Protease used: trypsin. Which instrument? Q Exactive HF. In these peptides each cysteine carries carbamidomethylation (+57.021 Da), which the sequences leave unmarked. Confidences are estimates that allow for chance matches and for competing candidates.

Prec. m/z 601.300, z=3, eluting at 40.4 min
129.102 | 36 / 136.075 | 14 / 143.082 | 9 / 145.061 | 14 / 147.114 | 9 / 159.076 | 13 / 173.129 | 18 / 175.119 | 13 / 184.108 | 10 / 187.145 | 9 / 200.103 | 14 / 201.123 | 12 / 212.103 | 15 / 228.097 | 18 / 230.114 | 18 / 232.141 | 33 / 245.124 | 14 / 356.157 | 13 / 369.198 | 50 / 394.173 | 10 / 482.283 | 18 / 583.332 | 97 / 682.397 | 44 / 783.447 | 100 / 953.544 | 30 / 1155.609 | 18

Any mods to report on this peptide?
No.

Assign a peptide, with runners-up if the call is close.
- SGTQMAASDGLTVTLHGR 99%

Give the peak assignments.
internal AA = 143.082, b2+ = 145.061, internal GT = 159.076, internal TV-CO = 173.129, y1+ = 175.119, internal TV = 201.123, internal TQ-H2O = 212.103, b3-H2O+ = 228.097, internal TQ = 230.114, y2+ = 232.141, b4-H2O+ = 356.157, y3+ = 369.198, y4+ = 482.283, y5+ = 583.332, y6+ = 682.397, y7+ = 783.447, y9+ = 953.544, y11+ = 1155.609

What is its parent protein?
Amidohydrolase (NMQ05_01775, A0ACD4B6Y9, Microbacterium maritypicum), residues 176 to 193 (not unique: other genes encoding it, 2).